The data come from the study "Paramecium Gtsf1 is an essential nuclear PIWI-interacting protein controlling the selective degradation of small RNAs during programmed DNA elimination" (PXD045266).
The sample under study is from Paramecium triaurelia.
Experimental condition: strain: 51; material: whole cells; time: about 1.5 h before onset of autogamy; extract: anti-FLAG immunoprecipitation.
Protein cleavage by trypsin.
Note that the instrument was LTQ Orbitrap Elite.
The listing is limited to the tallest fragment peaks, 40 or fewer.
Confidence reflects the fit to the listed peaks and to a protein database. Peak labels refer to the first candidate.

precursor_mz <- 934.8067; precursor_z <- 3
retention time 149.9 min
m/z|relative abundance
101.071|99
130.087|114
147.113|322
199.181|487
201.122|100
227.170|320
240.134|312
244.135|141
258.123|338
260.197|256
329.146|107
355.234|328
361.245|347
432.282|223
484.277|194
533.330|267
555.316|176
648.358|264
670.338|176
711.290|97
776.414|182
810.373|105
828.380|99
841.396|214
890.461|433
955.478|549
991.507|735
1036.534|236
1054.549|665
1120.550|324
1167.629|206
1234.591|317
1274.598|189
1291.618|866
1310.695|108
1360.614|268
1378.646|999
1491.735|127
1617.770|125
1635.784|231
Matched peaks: -
Best candidate: no confident match
Observed mass: 2801.398 Da